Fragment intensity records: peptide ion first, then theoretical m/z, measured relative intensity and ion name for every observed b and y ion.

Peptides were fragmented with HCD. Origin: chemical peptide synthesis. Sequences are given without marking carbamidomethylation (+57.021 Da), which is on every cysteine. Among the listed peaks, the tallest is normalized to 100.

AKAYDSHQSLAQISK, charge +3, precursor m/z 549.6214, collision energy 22
[147.113, 1] y1
[200.139, 15] b2
[234.145, 2] y2
[271.176, 2] b3
[387.182, 6] b7++
[437.753, 4] y8++
[451.212, 12] b8++
[494.728, 4] b9++
[546.325, 2] y5
[549.799, 47] y10++
[551.270, 1] b10++
[607.312, 5] y11++
[650.818, 4] b12++
[688.844, 12] y12++
[724.362, 100] y13++
[746.441, 11] y7
[773.358, 4] b7
[874.499, 4] y8

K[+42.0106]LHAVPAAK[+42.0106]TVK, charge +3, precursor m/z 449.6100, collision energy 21
[147.113, 2] y1
[246.650, 2] b4++
[294.689, 3] y5++
[296.184, 13] b5++
[344.711, 9] b6++
[347.229, 2] y3
[378.734, 100] y7++
[380.229, 4] b7++
[415.748, 2] b8++
[421.256, 3] b3
[492.293, 17] b4
[517.334, 6] y4
[588.372, 18] y5
[591.361, 48] b5
[659.409, 12] y6
[756.461, 29] y7
[759.451, 3] b7

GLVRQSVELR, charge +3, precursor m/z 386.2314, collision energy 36
[171.113, 19] b2
[175.119, 97] y1
[288.203, 67] y2
[417.246, 74] y3
[426.282, 10] b4
[435.246, 2] b8++
[444.257, 26] y7++
[493.791, 100] y8++
[516.314, 19] y4
[554.341, 6] b5
[603.346, 29] y5
[641.373, 17] b6
[731.405, 24] y6

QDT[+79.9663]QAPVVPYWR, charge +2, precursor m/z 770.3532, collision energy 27
[175.119, 2] y1
[244.093, 4] b2
[361.198, 3] y2
[425.107, 5] b3
[458.756, 4] y7++
[553.165, 4] b4
[621.314, 66] y4
[624.203, 11] b5
[720.383, 11] y5
[819.451, 3] y6
[820.324, 3] b7
[916.504, 100] y7
[919.392, 4] b8
[987.541, 16] y8
[1115.600, 5] y9

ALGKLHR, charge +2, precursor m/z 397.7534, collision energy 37
[175.119, 49] y1
[185.128, 11] b2
[277.182, 4] y4++
[305.693, 15] y5++
[312.178, 25] y2
[362.235, 8] y6++
[425.262, 49] y3
[483.329, 2] b5
[553.357, 12] y4
[610.378, 100] y5
[723.462, 6] y6

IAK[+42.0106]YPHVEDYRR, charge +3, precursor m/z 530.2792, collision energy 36
[175.119, 32] y1
[185.128, 10] b2
[247.645, 17] y3++
[355.234, 16] b3
[369.680, 1] y5++
[419.214, 5] y6++
[487.744, 24] y7++
[494.283, 15] y3
[518.297, 9] b4
[536.270, 100] y8++
[609.310, 9] y4
[617.802, 34] y9++
[702.855, 45] y10++
[738.373, 75] y11++
[837.421, 7] y6
[1071.533, 5] y8

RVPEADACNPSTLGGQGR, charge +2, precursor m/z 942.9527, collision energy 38
[175.119, 19] y1
[232.140, 5] y2
[256.177, 26] b2
[417.220, 6] y4
[474.242, 10] y5
[482.272, 25] b4
[507.227, 1] b9++
[553.309, 9] b5
[587.326, 10] y6
[668.336, 100] b6
[688.374, 6] y7
[739.373, 8] b7
[775.406, 2] y8
[815.368, 8] y16++
[872.458, 40] y9
[899.404, 11] b8
[986.501, 13] y10
[1013.447, 35] b9
[1146.532, 8] y11
[1197.532, 5] b11
[1217.569, 72] y12
[1298.579, 7] b12
[1332.596, 10] y13
[1403.633, 13] y14
[1411.663, 7] b13
[1468.685, 2] b14
[1525.706, 2] b15
[1532.676, 2] y15
[1629.729, 22] y16
[1728.797, 6] y17